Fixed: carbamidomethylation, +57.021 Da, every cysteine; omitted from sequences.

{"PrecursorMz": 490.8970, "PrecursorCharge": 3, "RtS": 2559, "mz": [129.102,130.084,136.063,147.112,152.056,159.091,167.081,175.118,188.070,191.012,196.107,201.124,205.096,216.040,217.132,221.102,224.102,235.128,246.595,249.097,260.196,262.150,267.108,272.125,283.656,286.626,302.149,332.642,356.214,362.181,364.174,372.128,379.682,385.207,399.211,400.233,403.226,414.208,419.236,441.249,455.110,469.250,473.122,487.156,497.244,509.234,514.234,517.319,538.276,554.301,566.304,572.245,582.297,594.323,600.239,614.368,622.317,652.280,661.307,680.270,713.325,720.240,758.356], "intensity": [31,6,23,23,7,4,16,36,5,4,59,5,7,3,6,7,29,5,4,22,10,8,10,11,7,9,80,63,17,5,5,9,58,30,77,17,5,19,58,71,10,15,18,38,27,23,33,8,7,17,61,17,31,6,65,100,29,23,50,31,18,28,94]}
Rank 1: Y(+79.97)KDILPFDHSR
Confidence in the match: confident, 99%
Modifications: phosphorylation on Y1
Molecular formula: C64H96N17O21P
Monoisotopic mass: 1469.6704 Da
Mass error: -0.9 ppm
Matched intensity: 31%
Bonds covered: 9 of 10
From protein: Tyrosine-protein phosphatase non-receptor type 12 (PTPN12, Q05209)
Position in protein: 64-74
Protein's organism: Homo sapiens
Residues the ladder does not order: Y1-K2
Identified fragments: 175.118 y1, 216.040 a1, 262.150 y2, 372.128 b2, 379.682 y6^2, 399.211 y3, 487.156 b3, 514.234 y4, 572.245 a4, 600.239 b4, 661.307 y5, 713.325 b5, 758.356 y6

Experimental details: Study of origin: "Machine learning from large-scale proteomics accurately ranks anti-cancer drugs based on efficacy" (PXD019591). Sample species: Homo sapiens. Conditions of this sample: material: cancer cell line. Peptides were generated by digestion with trypsin. Measured on Q Exactive Plus.